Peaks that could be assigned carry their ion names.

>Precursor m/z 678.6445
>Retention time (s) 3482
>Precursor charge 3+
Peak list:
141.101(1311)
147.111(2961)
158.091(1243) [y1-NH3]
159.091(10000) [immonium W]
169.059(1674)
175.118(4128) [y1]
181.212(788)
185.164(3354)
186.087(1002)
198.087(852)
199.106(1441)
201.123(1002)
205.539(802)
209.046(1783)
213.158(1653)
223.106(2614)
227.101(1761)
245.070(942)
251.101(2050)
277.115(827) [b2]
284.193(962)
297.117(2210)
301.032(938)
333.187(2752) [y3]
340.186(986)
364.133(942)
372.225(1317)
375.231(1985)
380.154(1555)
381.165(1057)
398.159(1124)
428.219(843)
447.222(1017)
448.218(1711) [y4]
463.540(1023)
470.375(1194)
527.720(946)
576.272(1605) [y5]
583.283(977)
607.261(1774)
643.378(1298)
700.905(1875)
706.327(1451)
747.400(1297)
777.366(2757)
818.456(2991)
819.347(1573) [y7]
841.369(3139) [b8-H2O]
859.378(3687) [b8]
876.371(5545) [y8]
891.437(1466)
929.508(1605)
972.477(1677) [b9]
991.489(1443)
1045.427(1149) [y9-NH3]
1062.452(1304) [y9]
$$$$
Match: EFLHSSSALWGNEQDSAR
How sure: 99%
Close rivals: none close
Modified residues: none
Elemental formula: C87H128N26O31
Monoisotopic mass: 2032.9239 Da
Error: -6.0 ppm
Share of listed intensity explained: 39%
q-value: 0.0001
Protein: Putative Response regulator with HD domain (NITMOv2_1447, A0A0K2GAG8)
Precursor neutral mass: 2032.912 Da
Order not fixed by the main ion series: E1-F2, L3-A8, N12-E13, S16-A17

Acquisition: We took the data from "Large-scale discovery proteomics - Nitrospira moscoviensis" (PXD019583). The sample material stems from Nitrospira moscoviensis. The sample: run type: fraction series; strain: M-1; genome: NZ_CP011801.1; material: cells; medium: NOB mineral salts medium with nitrite; setting: membrane bioreactor, steady state; extract: soluble protein fraction, high pH reversed-phase fractionated; fraction: high pH fraction 4. The enzyme used for digestion was trypsin. Acquisition instrument: Q Exactive.